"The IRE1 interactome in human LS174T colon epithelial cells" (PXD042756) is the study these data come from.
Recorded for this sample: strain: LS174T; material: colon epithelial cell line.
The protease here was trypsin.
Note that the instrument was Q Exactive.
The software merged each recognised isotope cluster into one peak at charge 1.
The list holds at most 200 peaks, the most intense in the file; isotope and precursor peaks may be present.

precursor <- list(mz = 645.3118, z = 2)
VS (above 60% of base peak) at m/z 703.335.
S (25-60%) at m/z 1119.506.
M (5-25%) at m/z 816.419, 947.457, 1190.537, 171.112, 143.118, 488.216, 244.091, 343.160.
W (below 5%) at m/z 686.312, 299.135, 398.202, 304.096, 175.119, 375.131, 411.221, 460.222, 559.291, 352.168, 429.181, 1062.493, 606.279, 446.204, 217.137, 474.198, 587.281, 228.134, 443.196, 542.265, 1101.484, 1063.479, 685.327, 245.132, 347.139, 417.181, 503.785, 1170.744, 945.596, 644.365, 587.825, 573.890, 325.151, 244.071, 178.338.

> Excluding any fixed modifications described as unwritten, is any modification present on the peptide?
The answer is no.

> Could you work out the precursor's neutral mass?
Taking the proton mass 1.00728 off the m/z and then multiplying by 2 gives 1288.609 Da.

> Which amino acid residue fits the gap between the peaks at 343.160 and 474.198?
The peaks are 131.038 apart, matching methionine (M) with residue mass 131.040.

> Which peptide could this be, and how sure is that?
- VAGDMLPNSTER (0.99)

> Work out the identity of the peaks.
175.119 y1, 606.279 y5, 703.335 y6, 352.168 y6++, 816.419 y7, 947.457 y8, 1062.493 y9, 1119.506 y10, 1190.537 y11, 171.112 b2, 228.134 b3, 343.160 b4, 474.198 b5, 587.281 b6, 685.327 y6-H2O, 686.312 y6-NH3, 1101.484 y10-H2O, 325.151 b4-H2O, 143.118 a2, 446.204 a5, 559.291 a6, 217.137 ML-CO internal, 244.091 AGD internal, 245.132 ML internal, 299.135 PNS internal, 304.096 GDM internal, 375.131 AGDM internal, 417.181 GDML internal

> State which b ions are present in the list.
b2, b3, b4, b5 and b6.

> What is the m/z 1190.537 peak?
At m/z 1190.537 the ion is y11, which denotes the last 11 residues (AGDMLPNSTER), charge 1+.

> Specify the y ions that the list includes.
y1, y5, y6, y7, y8, y9, y10 and y11.